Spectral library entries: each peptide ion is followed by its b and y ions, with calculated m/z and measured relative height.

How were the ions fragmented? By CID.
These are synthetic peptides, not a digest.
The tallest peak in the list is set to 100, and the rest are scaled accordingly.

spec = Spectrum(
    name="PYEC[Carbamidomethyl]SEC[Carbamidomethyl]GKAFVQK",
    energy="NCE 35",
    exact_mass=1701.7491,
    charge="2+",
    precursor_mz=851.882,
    peakList=[
    (261.123, 12, "b2"),
    (275.171, 12, "y2"),
    (374.240, 28, "y3"),
    (390.166, 35, "b3"),
    (521.308, 42, "y4"),
    (550.197, 31, "b4"),
    (556.213, 2, "b9^2"),
    (577.287, 6, "y10^2"),
    (591.731, 8, "b10^2"),
    (592.345, 62, "y5"),
    (637.229, 11, "b5"),
    (657.302, 36, "y11^2"),
    (665.266, 8, "b11^2"),
    (714.800, 2, "b12^2"),
    (720.440, 18, "y6"),
    (721.824, 90, "y12^2"),
    (766.271, 27, "b6"),
    (777.462, 50, "y7"),
    (778.829, 44, "b13^2"),
    (803.355, 49, "y13^2"),
    (926.302, 30, "b7"),
    (937.492, 72, "y8"),
    (983.323, 11, "b8"),
    (1066.535, 29, "y9"),
    (1111.418, 56, "b9"),
    (1153.567, 48, "y10"),
    (1182.455, 34, "b10"),
    (1313.598, 51, "y11"),
    (1329.524, 58, "b11"),
    (1428.592, 100, "b12"),
    (1442.640, 21, "y12"),
    (1556.651, 15, "b13"),
    (1605.704, 1, "y13")
]
)

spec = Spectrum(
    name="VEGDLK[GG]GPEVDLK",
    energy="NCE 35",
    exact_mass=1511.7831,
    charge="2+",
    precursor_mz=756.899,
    peakList=[
    (229.118, 4, "b2"),
    (260.197, 31, "y2"),
    (286.140, 4, "b3"),
    (375.224, 27, "y3"),
    (401.167, 10, "b4"),
    (455.735, 3, "b8^2"),
    (474.292, 19, "y4"),
    (500.277, 9, "y8^2"),
    (514.251, 10, "b5"),
    (556.819, 19, "y9^2"),
    (569.791, 4, "b10^2"),
    (603.335, 6, "y5"),
    (614.333, 6, "y10^2"),
    (627.304, 3, "b11^2"),
    (642.843, 73, "y11^2"),
    (683.846, 2, "b12^2"),
    (700.388, 100, "y6"),
    (707.365, 14, "y12^2"),
    (813.410, 15, "b7"),
    (910.463, 4, "b8"),
    (999.547, 67, "y8"),
    (1039.505, 8, "b9"),
    (1112.631, 20, "y9"),
    (1138.574, 25, "b10"),
    (1227.658, 4, "y10"),
    (1253.601, 44, "b11"),
    (1284.679, 17, "y11"),
    (1366.685, 13, "b12")
]
)

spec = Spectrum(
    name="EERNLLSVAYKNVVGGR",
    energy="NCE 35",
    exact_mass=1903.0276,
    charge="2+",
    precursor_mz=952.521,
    peakList=[
    (388.230, 2, "y4"),
    (415.194, 3, "b3"),
    (487.299, 2, "y5"),
    (529.237, 2, "b4"),
    (575.322, 2, "y11^2"),
    (601.342, 4, "y6"),
    (642.321, 2, "b5"),
    (709.375, 2, "b12^2"),
    (729.437, 5, "y7"),
    (745.428, 2, "y14^2"),
    (755.405, 4, "b6"),
    (758.910, 1, "b13^2"),
    (808.444, 1, "b14^2"),
    (823.478, 35, "y15^2"),
    (836.954, 1, "b15^2"),
    (842.437, 3, "b7"),
    (865.465, 3, "b16^2"),
    (888.000, 100, "y16^2"),
    (892.500, 7, "y8"),
    (941.505, 2, "b8"),
    (963.537, 11, "y9"),
    (1012.542, 7, "b9"),
    (1062.605, 7, "y10"),
    (1149.637, 16, "y11"),
    (1175.605, 6, "b10"),
    (1262.722, 10, "y12"),
    (1303.700, 4, "b11"),
    (1375.806, 6, "y13"),
    (1417.743, 1, "b12"),
    (1489.849, 10, "y14"),
    (1516.812, 1, "b13"),
    (1615.880, 1, "b14"),
    (1729.923, 4, "b16")
]
)

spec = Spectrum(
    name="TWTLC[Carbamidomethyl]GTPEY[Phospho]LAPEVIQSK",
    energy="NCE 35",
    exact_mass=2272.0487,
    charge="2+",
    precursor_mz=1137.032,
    peakList=[
    (362.203, 5, "y3"),
    (475.287, 10, "y4"),
    (502.266, 1, "b4"),
    (574.356, 7, "y5"),
    (662.297, 2, "b5"),
    (703.398, 1, "y6"),
    (719.318, 3, "b6"),
    (727.352, 4, "y12^2"),
    (777.876, 2, "y13^2"),
    (800.451, 100, "y7"),
    (820.366, 10, "b7"),
    (871.488, 30, "y8"),
    (886.402, 7, "y15^2"),
    (917.419, 2, "b8"),
    (942.944, 14, "y16^2"),
    (984.572, 20, "y9"),
    (993.468, 12, "y17^2"),
    (1046.461, 3, "b9"),
    (1086.508, 2, "y18^2"),
    (1227.602, 6, "y10"),
    (1289.491, 2, "b10"),
    (1356.645, 2, "y11"),
    (1402.575, 9, "b11"),
    (1453.697, 93, "y12"),
    (1473.612, 28, "b12"),
    (1554.745, 5, "y13"),
    (1611.767, 18, "y14"),
    (1699.707, 2, "b14"),
    (1771.797, 4, "y15"),
    (1798.776, 6, "b15"),
    (1911.860, 5, "b16")
]
)

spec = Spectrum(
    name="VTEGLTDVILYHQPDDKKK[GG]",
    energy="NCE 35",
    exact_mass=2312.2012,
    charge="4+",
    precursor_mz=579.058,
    peakList=[
    (173.120, 1, "y3^3"),
    (201.123, 5, "b2"),
    (316.690, 4, "y4^2"),
    (462.577, 3, "y10^3"),
    (500.271, 3, "b5"),
    (517.346, 1, "y3"),
    (533.295, 7, "y12^3"),
    (555.289, 4, "y8^2"),
    (571.637, 2, "y13^3"),
    (605.320, 10, "y14^3"),
    (636.820, 7, "y9^2"),
    (643.014, 6, "y15^3"),
    (662.021, 34, "y16^3"),
    (693.362, 17, "y10^2"),
    (705.036, 100, "y17^3"),
    (716.346, 2, "b7"),
    (738.718, 40, "y18^3"),
    (749.904, 9, "y11^2"),
    (799.438, 2, "y12^2"),
    (815.415, 1, "b8"),
    (841.425, 1, "b15^2"),
    (856.952, 4, "y13^2"),
    (907.476, 3, "y14^2"),
    (992.529, 3, "y16^2")
]
)

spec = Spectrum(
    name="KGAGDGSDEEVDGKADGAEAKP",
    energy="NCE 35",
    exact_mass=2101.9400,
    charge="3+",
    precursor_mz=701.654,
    peakList=[
    (315.203, 2, "y3"),
    (429.209, 4, "b5"),
    (472.246, 7, "y10^2"),
    (515.282, 1, "y5"),
    (529.759, 2, "y11^2"),
    (572.304, 6, "y6"),
    (573.263, 3, "b7"),
    (579.293, 3, "y12^2"),
    (643.815, 2, "y13^2"),
    (673.297, 3, "b14^2"),
    (687.331, 2, "y7"),
    (688.290, 5, "b8"),
    (758.368, 7, "y8"),
    (766.329, 10, "b16^2"),
    (817.332, 3, "b9"),
    (837.876, 4, "y17^2"),
    (886.463, 6, "y9"),
    (894.880, 11, "b19^2"),
    (895.390, 13, "y18^2"),
    (943.484, 2, "y10"),
    (946.375, 7, "b10"),
    (959.419, 100, "y20^2"),
    (987.930, 12, "y21^2"),
    (1045.443, 6, "b11"),
    (1058.511, 1, "y11"),
    (1160.470, 9, "b12"),
    (1217.492, 2, "b13")
]
)

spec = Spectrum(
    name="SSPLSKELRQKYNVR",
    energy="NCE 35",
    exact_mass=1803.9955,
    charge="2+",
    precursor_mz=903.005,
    peakList=[
    (385.208, 4, "b4"),
    (388.230, 8, "y3"),
    (472.240, 4, "b5"),
    (482.278, 4, "y7^2"),
    (538.820, 17, "y8^2"),
    (551.294, 17, "y4"),
    (600.335, 4, "b6"),
    (627.862, 6, "b11^2"),
    (667.389, 13, "y10^2"),
    (679.389, 23, "y5"),
    (709.394, 4, "b12^2"),
    (710.905, 33, "y11^2"),
    (729.378, 40, "b7"),
    (766.415, 13, "b13^2"),
    (767.447, 2, "y12^2"),
    (807.447, 100, "y6"),
    (815.949, 69, "b14^2"),
    (842.462, 15, "b8"),
    (859.489, 23, "y14^2"),
    (963.548, 4, "y7"),
    (998.563, 27, "b9"),
    (1076.632, 38, "y8"),
    (1126.621, 8, "b10"),
    (1205.675, 2, "y9"),
    (1254.716, 17, "b11"),
    (1417.780, 8, "b12"),
    (1531.823, 10, "b13"),
    (1630.891, 31, "b14")
]
)

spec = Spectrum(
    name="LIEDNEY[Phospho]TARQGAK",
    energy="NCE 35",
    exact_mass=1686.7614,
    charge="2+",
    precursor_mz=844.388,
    peakList=[
    (275.171, 8, "y3"),
    (356.218, 4, "b3"),
    (403.230, 9, "y4"),
    (471.245, 6, "b4"),
    (487.726, 17, "y8^2"),
    (552.248, 4, "y9^2"),
    (559.331, 19, "y5"),
    (585.288, 6, "b5"),
    (609.269, 71, "y10^2"),
    (630.368, 29, "y6"),
    (643.277, 3, "b10^2"),
    (666.783, 52, "y11^2"),
    (707.306, 5, "b11^2"),
    (714.330, 25, "b6"),
    (731.416, 100, "y7"),
    (735.817, 8, "b12^2"),
    (771.335, 10, "b13^2"),
    (787.846, 29, "y13^2"),
    (957.360, 10, "b7"),
    (974.445, 33, "y8"),
    (1058.408, 3, "b8"),
    (1103.488, 14, "y9"),
    (1129.445, 2, "b9"),
    (1217.531, 24, "y10"),
    (1285.546, 23, "b10"),
    (1332.558, 12, "y11"),
    (1413.605, 19, "b11"),
    (1461.601, 22, "y12"),
    (1470.626, 5, "b12"),
    (1541.663, 19, "b13")
]
)

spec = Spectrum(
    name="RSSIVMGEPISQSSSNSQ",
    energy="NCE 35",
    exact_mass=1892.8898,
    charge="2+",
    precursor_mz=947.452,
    peakList=[
    (331.172, 2, "b3"),
    (348.151, 2, "y3"),
    (435.183, 2, "y4"),
    (444.257, 7, "b4"),
    (522.215, 4, "y5"),
    (535.787, 1, "b10^2"),
    (543.325, 20, "b5"),
    (609.247, 11, "y6"),
    (643.332, 2, "b12^2"),
    (674.365, 24, "b6"),
    (686.848, 3, "b13^2"),
    (730.364, 2, "b14^2"),
    (731.387, 11, "b7"),
    (737.306, 7, "y7"),
    (773.880, 3, "b15^2"),
    (824.338, 32, "y8"),
    (830.902, 10, "b16^2"),
    (860.429, 100, "b8"),
    (874.418, 20, "b17^2"),
    (957.482, 1, "b9"),
    (1034.475, 72, "y10"),
    (1070.566, 46, "b10"),
    (1157.598, 10, "b11"),
    (1163.517, 3, "y11"),
    (1220.539, 15, "y12"),
    (1285.657, 22, "b12"),
    (1351.579, 16, "y13"),
    (1372.689, 8, "b13"),
    (1450.648, 7, "y14"),
    (1459.721, 5, "b14"),
    (1546.753, 3, "b15"),
    (1660.796, 2, "b16")
]
)

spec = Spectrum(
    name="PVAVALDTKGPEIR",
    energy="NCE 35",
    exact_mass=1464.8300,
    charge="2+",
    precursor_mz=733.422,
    peakList=[
    (268.166, 20, "b3"),
    (288.203, 29, "y2"),
    (367.234, 16, "b4"),
    (400.735, 1, "y7^2"),
    (438.271, 19, "b5"),
    (458.248, 1, "y8^2"),
    (514.298, 23, "y4"),
    (550.309, 9, "y10^2"),
    (551.355, 18, "b6"),
    (571.320, 100, "y5"),
    (599.843, 20, "y11^2"),
    (635.362, 76, "y12^2"),
    (666.382, 37, "b7"),
    (684.896, 6, "y13^2"),
    (699.415, 21, "y6"),
    (767.430, 14, "b8"),
    (800.462, 86, "y7"),
    (895.525, 31, "b9"),
    (915.489, 67, "y8"),
    (952.546, 14, "b10"),
    (1028.573, 60, "y9"),
    (1099.611, 72, "y10"),
    (1178.642, 31, "b12"),
    (1198.679, 15, "y11"),
    (1269.716, 15, "y12"),
    (1291.726, 8, "b13")
]
)

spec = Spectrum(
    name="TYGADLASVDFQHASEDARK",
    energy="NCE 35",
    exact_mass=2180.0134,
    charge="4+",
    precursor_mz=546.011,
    peakList=[
    (265.118, 7, "b2"),
    (468.229, 2, "y12^3"),
    (508.204, 2, "b5"),
    (521.257, 5, "y9^2"),
    (558.613, 1, "y15^3"),
    (594.791, 3, "y10^2"),
    (596.955, 4, "y16^3"),
    (621.288, 3, "b6"),
    (639.641, 100, "y18^3"),
    (652.305, 9, "y11^2"),
    (692.325, 2, "b7"),
    (693.996, 6, "y19^3"),
    (701.839, 6, "y12^2"),
    (745.355, 23, "y13^2"),
    (780.874, 11, "y14^2"),
    (782.357, 2, "b15^2"),
    (837.416, 1, "y15^2"),
    (894.929, 2, "y16^2")
]
)

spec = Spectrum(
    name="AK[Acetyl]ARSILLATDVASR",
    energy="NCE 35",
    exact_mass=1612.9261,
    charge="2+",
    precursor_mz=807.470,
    peakList=[
    (242.150, 2, "b2"),
    (262.151, 2, "y2"),
    (313.187, 2, "b3"),
    (333.188, 2, "y3"),
    (391.748, 1, "b7^2"),
    (432.257, 55, "y4"),
    (448.290, 3, "b8^2"),
    (469.288, 5, "b4"),
    (473.272, 1, "y9^2"),
    (483.808, 3, "b9^2"),
    (529.814, 2, "y10^2"),
    (534.332, 8, "b10^2"),
    (547.283, 5, "y5"),
    (556.320, 3, "b5"),
    (573.330, 1, "y11^2"),
    (591.846, 2, "b11^2"),
    (641.380, 3, "b12^2"),
    (648.331, 6, "y6"),
    (651.380, 1, "y12^2"),
    (669.404, 5, "b6"),
    (686.899, 5, "y13^2"),
    (719.368, 12, "y7"),
    (720.414, 4, "b14^2"),
    (771.952, 3, "y14^2"),
    (782.488, 8, "b7"),
    (832.452, 12, "y8"),
    (895.572, 12, "b8"),
    (945.536, 13, "y9"),
    (966.609, 11, "b9"),
    (1058.620, 7, "y10"),
    (1067.657, 6, "b10"),
    (1145.652, 16, "y11"),
    (1182.684, 100, "b11"),
    (1281.753, 7, "b12"),
    (1352.790, 7, "b13"),
    (1439.822, 7, "b14")
]
)